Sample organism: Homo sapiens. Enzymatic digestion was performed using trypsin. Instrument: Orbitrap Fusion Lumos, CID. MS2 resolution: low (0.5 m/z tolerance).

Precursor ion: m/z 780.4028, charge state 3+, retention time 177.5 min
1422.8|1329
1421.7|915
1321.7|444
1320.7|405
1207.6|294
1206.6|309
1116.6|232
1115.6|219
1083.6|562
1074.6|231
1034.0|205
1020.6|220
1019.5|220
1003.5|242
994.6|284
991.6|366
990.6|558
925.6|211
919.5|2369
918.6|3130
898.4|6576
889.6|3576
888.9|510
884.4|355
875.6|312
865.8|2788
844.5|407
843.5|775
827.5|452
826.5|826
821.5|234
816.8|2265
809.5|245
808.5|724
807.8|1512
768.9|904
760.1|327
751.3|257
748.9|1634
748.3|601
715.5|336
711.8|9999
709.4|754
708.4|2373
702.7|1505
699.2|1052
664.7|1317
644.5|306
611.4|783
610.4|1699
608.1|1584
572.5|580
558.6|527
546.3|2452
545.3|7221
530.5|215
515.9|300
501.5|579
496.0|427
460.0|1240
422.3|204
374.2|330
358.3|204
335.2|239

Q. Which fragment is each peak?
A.
y2 335.2
y4 545.3
y5 708.4
y6 821.5
y7 918.6
y7(2+) 460.0
y8 1019.5
y12(2+) 748.9
b4 644.5
b5 715.5
b6 843.5
b7 990.6
b9 1206.6
b10 1320.7
b11 1421.7
b11(2+) 711.8
b12(2+) 760.1
b13(2+) 816.8
b14(2+) 898.4
y9-H2O 1115.6
y9-NH3 1116.6
b6-NH3 826.5
b11-H2O(2+) 702.7
y4 M+1 546.3
y5 M+1 709.4
b6-NH3 M+1 827.5
b6 M+1 844.5
b7 M+1 991.6
b9 M+1 1207.6

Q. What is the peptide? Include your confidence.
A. [+229.1629]-SVDLAQFSENTPLYPIC[+57.0215]R (near certain, 99%)

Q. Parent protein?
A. Protein lin-37 homolog (LIN37, Q96GY3), residues 103 to 120.